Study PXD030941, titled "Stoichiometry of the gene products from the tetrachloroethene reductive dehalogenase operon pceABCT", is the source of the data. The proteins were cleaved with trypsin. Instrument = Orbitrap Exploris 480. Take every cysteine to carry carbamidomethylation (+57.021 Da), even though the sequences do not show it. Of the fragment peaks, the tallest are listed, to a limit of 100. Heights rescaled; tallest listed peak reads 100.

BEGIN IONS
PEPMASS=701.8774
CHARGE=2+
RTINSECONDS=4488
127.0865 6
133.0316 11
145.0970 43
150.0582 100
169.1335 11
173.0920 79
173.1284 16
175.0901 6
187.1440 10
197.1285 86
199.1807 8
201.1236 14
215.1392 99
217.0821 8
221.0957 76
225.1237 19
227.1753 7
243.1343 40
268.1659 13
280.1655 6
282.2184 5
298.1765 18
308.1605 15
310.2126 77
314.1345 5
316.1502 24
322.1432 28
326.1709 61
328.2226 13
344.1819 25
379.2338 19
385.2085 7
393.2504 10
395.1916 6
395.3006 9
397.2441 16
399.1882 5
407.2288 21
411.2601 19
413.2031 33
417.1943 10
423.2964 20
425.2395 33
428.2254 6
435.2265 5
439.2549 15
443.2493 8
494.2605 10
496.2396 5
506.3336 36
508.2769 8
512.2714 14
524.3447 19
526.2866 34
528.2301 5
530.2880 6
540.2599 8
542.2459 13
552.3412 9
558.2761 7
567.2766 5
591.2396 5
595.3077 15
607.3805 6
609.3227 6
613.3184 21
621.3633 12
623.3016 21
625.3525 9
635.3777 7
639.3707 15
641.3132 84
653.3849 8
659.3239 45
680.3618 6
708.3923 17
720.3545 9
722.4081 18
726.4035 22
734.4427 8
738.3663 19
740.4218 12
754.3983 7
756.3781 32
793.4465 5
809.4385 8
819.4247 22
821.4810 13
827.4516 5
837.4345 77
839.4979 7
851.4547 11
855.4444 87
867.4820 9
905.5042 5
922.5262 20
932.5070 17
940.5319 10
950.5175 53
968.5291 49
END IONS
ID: ELTVDTPVIITAM, very high, 99%
Modified residues: none; Monoisotopic mass: 1401.7425 Da; Precursor error: -1.6 ppm; Share of listed intensity explained: 69%; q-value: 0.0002; Cleavage: one end was not made by the enzyme; Residues the ladder does not order: E1-L2
Peak labels: 145.0970 = internal-TA-CO, 150.0582 = y1, 169.1335 = internal-PV-CO, 173.0920 = internal-TA, 173.1284 = internal-TV-CO, 197.1285 = internal-PV, 199.1807 = internal-II-CO, 201.1236 = internal-TV, 215.1392 = a2, 217.0821 = internal-DT, 221.0957 = y2, 225.1237 = b2-H2O, 227.1753 = internal-II, 243.1343 = b2, 280.1655 = internal-TPV-H2O, 298.1765 = internal-TPV, 310.2126 = internal-PVI, 314.1345 = internal-DTP, 316.1502 = internal-TVD, 322.1432 = y3, 326.1709 = b3-H2O, 328.2226 = internal-IIT, 344.1819 = b3, 411.2601 = internal-TPVI, 413.2031 = internal-VDTP, 417.1943 = internal-TVDT, 423.2964 = internal-PVII, 425.2395 = b4-H2O, 435.2265 = y4, 443.2493 = b4, 524.3447 = internal-PVIIT, 558.2761 = b5, 641.3132 = b6-H2O, 659.3239 = b6, 738.3663 = b7-H2O, 756.3781 = b7, 827.4516 = a8, 837.4345 = b8-H2O, 855.4444 = b8, 940.5319 = a9, 950.5175 = b9-H2O, 968.5291 = b9